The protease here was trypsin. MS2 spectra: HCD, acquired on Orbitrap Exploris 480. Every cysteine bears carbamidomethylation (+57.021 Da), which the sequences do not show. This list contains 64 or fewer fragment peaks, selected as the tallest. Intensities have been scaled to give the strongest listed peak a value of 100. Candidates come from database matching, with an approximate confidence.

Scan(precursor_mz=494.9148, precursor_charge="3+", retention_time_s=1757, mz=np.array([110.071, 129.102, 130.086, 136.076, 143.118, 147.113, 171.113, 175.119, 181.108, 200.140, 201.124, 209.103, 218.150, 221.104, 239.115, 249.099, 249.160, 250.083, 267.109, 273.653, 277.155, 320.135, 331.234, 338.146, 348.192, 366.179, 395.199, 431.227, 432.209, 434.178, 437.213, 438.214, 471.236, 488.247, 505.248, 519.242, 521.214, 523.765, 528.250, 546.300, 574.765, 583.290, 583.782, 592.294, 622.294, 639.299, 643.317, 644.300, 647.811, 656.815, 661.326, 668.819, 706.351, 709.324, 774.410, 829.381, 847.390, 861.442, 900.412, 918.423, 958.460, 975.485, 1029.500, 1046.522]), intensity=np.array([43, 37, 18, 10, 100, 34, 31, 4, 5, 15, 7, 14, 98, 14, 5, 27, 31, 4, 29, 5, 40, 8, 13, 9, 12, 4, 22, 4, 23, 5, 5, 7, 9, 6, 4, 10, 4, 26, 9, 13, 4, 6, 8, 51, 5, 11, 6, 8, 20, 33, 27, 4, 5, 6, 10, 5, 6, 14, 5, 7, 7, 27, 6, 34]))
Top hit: AVEHANSIDRNEK [confident, 99%]
PTMs: none
Molecular formula: C60H99N21O23
Theoretical neutral mass: 1481.7223 Da
Precursor error: +0.2 ppm
Explained intensity: 69%
Backbone bonds with an ion: 10 of 12
Measured neutral mass: 1481.723 Da
Cleavage: one end was not made by the enzyme
Order not shown by the fragments: R10-E12
Matched peaks:
y1: 147.11
y4: 546.30
y4++: 273.65
y5: 661.33
y6: 774.41
y7: 861.44
y7++: 431.23
y8: 975.49
y8++: 488.25
y9: 1046.52
y9++: 523.77
y10++: 592.29
y10+++: 395.20
y11++: 656.82
y11+++: 438.21
y12++: 706.35
y12+++: 471.24
b2: 171.11
b4: 437.21
b6: 622.29
b7: 709.32
b12++: 668.82
y1-H2O: 129.10
y1-NH3: 130.09
y5-H2O: 643.32
y5-NH3: 644.30
y8-NH3: 958.46
y9-NH3: 1029.50
y10-H2O++: 583.29
y10-NH3++: 583.78
y11-H2O++: 647.81
a2: 143.12
int HA-CO: 181.11
int SI: 201.12
int HA: 209.10
int EH-CO: 239.12
int EH-H2O: 249.10
int EH: 267.11
int EHA-H2O: 320.14
int EHA: 338.15
int VEH: 366.18
imm. H: 110.07